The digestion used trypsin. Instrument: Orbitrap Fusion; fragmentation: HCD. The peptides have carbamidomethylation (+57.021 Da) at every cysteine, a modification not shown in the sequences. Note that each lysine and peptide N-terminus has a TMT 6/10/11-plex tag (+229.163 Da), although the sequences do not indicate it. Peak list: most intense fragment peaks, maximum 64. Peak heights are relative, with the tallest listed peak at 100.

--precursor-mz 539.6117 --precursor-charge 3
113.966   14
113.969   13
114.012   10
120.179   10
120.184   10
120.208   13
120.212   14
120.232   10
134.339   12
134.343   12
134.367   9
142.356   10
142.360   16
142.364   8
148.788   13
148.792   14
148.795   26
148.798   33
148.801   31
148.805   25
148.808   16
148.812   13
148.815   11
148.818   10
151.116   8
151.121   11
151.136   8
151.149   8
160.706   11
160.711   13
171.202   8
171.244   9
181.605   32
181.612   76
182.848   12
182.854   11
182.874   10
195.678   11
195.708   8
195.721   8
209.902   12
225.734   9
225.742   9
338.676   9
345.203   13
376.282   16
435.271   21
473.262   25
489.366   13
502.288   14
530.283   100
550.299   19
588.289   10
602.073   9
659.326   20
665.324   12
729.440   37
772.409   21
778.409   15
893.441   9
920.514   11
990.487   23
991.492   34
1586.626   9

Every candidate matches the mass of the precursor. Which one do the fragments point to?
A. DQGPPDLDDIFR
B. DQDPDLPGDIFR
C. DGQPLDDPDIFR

Answer: A
Matched ions (b and y): 9 for A, 5 for B and 5 for C.

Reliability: 0.99
Fragment matches:
b3: 530.28
b2: 473.26
y8: 990.49
y3: 435.27
y4: 550.30
y6: 778.41
a3: 502.29
b1: 345.20
y5: 665.32
y7: 893.44